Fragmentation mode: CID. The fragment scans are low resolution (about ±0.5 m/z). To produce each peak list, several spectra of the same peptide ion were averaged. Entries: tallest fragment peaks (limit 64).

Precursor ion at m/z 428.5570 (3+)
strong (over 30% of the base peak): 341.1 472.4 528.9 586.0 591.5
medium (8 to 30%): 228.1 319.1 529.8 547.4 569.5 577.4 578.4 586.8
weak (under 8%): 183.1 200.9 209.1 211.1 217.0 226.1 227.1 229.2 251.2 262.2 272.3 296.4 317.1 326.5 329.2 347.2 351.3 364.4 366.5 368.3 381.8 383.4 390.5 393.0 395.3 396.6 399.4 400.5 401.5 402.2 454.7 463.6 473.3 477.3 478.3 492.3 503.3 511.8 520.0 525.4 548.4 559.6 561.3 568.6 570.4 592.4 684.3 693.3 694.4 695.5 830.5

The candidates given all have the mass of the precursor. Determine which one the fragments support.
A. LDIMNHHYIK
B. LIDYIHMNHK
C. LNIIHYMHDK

C fits best.

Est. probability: 0.99
Peak annotations:
262.2: y2
693.3: y5
830.5: y6
472.4: y7²⁺
528.9: y8²⁺
586.0: y9²⁺
228.1: b2
341.1: b3
591.5: b5
296.4: b5²⁺
569.5: b9²⁺
211.1: b2-NH3
592.4: b5+i
694.4: y5+i